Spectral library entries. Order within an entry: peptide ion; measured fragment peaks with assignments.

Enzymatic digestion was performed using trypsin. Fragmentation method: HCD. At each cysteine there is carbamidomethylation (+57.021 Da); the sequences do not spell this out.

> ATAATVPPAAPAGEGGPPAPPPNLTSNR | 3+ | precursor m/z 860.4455
163.060 4.4 | 167.118 4.3 [int PP-28] | 168.066 7.4 | 169.096 4.8 [int PA] | 173.092 6.0 [b2] | 175.119 6.6 [y1] |
186.076 10.0 | 195.113 8.7 [int PP] | 204.087 28.0 | 226.118 17.4 [b3-18] | 227.734 58.1 | 227.750 46.1 |
240.134 5.4 [int PAA] | 244.092 4.4 [int GEG] | 244.129 5.7 [b3] | 254.150 6.9 | 266.149 14.0 [int PPA] | 309.155 5.2 [int PPN] |
325.187 6.4 [int PNL] | 327.166 8.0 | 337.187 21.4 [int PPAA] | 380.192 5.4 | 398.203 16.5 [b5-18] | 408.223 7.1 [int PAAPA] |
416.214 6.1 [b5] | 426.234 8.1 [int PNLT] | 449.740 9.9 [y8(2+)] | 479.261 9.1 | 497.271 40.2 [b6-18] | 498.268 39.8 [y9(2+)] |
515.282 18.1 [b6] | 630.837 33.7 [y12(2+)] | 691.343 4.5 | 734.346 5.4 | 751.697 4.6 | 801.418 12.0 [y7] |
805.382 11.2 | 832.481 7.2 | 833.445 5.0 [b10-18] | 834.788 4.4 | 834.960 11.2 | 835.126 7.9 |
851.459 5.0 [b10] | 864.934 19.6 [y18(2+)] | 898.471 9.3 [y8] | 900.459 6.2 [y19(2+)] | 909.497 5.4 | 932.465 11.8 |
978.499 5.8 [y9-17] | 982.336 4.6 | 995.525 58.9 [y9] | 1024.518 5.0 [y22-17(2+)] | 1033.025 100.0 [y22(2+)] | 1033.384 4.8 |
1042.531 4.8 | 1066.557 5.4 [y10] | 1070.523 19.1 | 1163.615 14.9 [y11] | 1260.668 9.3 [y12] | 1317.695 4.3 [y13] |
1319.654 11.7 [b16] | 1374.706 6.3 [y14] | 1584.804 4.6 [b19] | 1728.858 5.2 [y18]
How sure: 0.99

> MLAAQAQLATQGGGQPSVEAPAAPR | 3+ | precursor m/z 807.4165
167.081 4.6 [int PS-18] | 175.118 7.0 [y1] | 185.092 9.8 [int PS] | 186.087 7.2 [int QG] | 187.071 3.8 | 189.098 3.7 |
200.102 5.9 [int AQ] | 204.086 8.1 | 217.137 15.0 [a2] | 227.738 35.3 | 227.754 4.1 | 230.113 4.1 [int TQ] |
243.108 4.5 [int QGG] | 244.092 3.8 | 245.131 9.6 [b2] | 255.145 8.4 [y2-17] | 256.152 3.8 [y5(2+)] | 266.149 6.2 |
271.139 4.8 [int AAQ] | 272.171 14.8 [y2] | 300.130 7.3 [int QGGG] | 313.187 3.8 [int AQL] | 316.168 13.0 [b3] | 406.204 7.0 |
413.201 5.5 [int PSVE] | 428.188 3.8 | 469.193 3.8 | 484.240 5.4 [int PSVEA] | 497.768 55.7 [y10(2+)] | 511.297 36.2 [y5] |
515.265 8.5 [b5] | 529.234 6.6 | 535.247 4.9 | 543.239 8.9 | 582.334 22.6 [y6] | 586.302 6.0 [b6] |
600.273 3.8 | 621.321 4.5 | 647.329 4.7 [y14(2+)] | 656.324 12.9 | 711.377 26.8 [y7] | 711.861 3.9 |
714.358 14.6 [b7] | 761.879 5.1 [y16(2+)] | 774.668 5.6 | 774.922 4.8 | 777.347 8.3 | 802.431 4.4 |
802.684 4.6 | 810.443 11.0 [y8] | 827.440 11.4 [b8] | 882.398 15.5 | 897.476 12.0 [y9] | 898.480 16.1 [b9] |
937.377 19.2 | 939.446 3.7 | 981.527 4.3 | 994.529 100.0 [y10] | 999.530 3.8 [b10] | 1036.445 15.4 |
1127.590 6.7 [b11] | 1149.532 12.3 | 1293.657 6.4 [y14] | 1426.708 14.5 [b15]
How sure: 0.99

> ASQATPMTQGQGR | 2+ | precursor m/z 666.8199
155.081 2.0 [int AT-18] | 158.092 2.3 [y1-17] | 167.055 5.1 | 172.108 2.3 [int QA-28] | 173.092 2.4 [int AT] | 175.119 2.3 [y1] |
198.087 2.0 [int SQ-18] | 200.103 3.1 [int QA] | 216.098 5.2 [int SQ] | 221.084 11.1 | 223.064 1.7 | 225.043 10.3 |
226.119 2.2 | 227.742 45.6 | 232.141 3.4 [y2] | 239.095 8.0 | 266.999 1.8 | 269.124 8.0 [b3-18] |
281.051 3.7 | 283.141 2.2 | 284.124 2.7 | 285.009 9.1 | 287.135 9.1 [b3] | 295.103 1.7 |
299.061 6.7 | 315.130 1.9 | 324.988 3.8 | 341.017 20.0 | 342.996 1.6 | 355.070 24.2 |
355.162 1.8 | 358.172 11.0 [b4] | 359.028 54.0 | 370.171 3.2 | 388.183 2.5 [int SQAT] | 396.187 1.8 |
400.984 3.0 | 413.214 1.7 | 414.198 1.6 | 417.219 5.7 [y4] | 418.994 1.6 | 423.199 2.9 |
424.181 2.1 | 429.088 53.1 | 429.126 1.8 | 431.224 2.1 [a5] | 437.715 5.9 [y8(2+)] | 441.209 12.2 [b5-18] |
445.122 1.9 | 459.220 19.8 [b5] | 545.278 2.9 [y5] | 579.291 3.2 | 587.784 2.2 [y11(2+)] | 646.327 8.2 [y6] |
657.815 16.6 [prec-18(2+)] | 777.370 5.6 [y7] | 857.391 2.3 [y8-17] | 874.307 2.3 | 874.419 100.0 [y8] | 874.531 2.4 |
931.440 3.0 | 975.468 21.3 [y9] | 1028.487 1.8 [y10-18] | 1046.504 12.5 [y10]
How sure: 0.99